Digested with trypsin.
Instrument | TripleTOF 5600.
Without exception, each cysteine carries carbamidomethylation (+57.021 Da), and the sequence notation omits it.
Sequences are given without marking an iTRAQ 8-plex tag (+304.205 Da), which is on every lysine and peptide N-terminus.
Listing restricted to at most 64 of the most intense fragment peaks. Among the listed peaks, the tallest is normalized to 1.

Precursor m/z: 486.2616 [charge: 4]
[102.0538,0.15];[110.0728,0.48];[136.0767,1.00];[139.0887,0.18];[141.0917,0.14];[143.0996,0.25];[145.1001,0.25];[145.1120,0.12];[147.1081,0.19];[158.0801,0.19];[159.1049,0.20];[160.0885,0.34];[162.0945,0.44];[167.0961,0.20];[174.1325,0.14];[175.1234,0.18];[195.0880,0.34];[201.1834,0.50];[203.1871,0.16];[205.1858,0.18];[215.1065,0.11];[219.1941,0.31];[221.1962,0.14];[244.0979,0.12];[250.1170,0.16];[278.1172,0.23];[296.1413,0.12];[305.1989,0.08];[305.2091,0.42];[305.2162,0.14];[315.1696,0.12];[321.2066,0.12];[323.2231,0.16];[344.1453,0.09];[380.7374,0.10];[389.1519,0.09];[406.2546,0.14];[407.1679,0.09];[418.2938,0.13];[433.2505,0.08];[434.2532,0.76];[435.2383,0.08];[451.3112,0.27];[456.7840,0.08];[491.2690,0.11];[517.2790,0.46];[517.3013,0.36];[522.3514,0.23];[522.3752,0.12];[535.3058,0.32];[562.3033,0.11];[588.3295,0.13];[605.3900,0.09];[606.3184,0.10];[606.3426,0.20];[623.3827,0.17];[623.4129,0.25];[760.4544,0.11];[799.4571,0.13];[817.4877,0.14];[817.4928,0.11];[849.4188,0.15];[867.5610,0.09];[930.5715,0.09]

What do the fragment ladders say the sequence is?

The precursor ion (m/z 486.2616, charge 4+) has a neutral mass of 1941.017 Da.

With water plus a proton (19.018) as the starting point, the y ladder from the C-terminus reads:
y1 451.3112: +432.2934 = K(+304.21)
y2 522.3514: +71.0402 = A
y3 623.4129: +101.0615 = T
y4 760.4544: +137.0415 = H
y5 817.4877: +57.0333 = G
y6 930.5715: +113.0838 = L/I
Beyond the last y ion, up to the whole peptide (MH+): 1011.45 = a gap of unknown composition

b ions: N-terminus first, starting mass one proton (1.007):
b1 434.2532: +433.2459 = E with the terminal +304.21
b2 535.3058: +101.0526 = T
b3 606.3426: +71.0368 = A
b5 849.4188: +243.0762 = perhaps D + Q, or E + N (order unknown)

Given the precursor mass, the b ion at 849.4188 and the y ion at 930.5715 break bonds that are 163.04 apart: Y

Sequence with mass gaps: ETA<gap 243.0762>YLGHTAK. L is written for L/I.

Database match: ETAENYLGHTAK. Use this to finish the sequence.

243.0762 Da is EN, whose residues add up to 243.086.
Whole peptide: calculated 1941.042 Da, measured 1941.017.

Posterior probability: 99%
Peaks accounted for: {"imm H": 110.0728, "imm Y": 136.0767, "intact tag": 305.2162, "y4++": 380.7374, "a1": 406.2546, "b1": 434.2532, "y1": 451.3112, "y6-H2O++": 456.7840, "b2-H2O": 517.3013, "y2": 522.3514, "b2": 535.3058, "b3-H2O": 588.3295, "y3-H2O": 605.3900, "b3": 606.3426, "y3": 623.4129, "y4": 760.4544, "y5-H2O": 799.4571, "y5": 817.4877, "b5": 849.4188, "y6": 930.5715}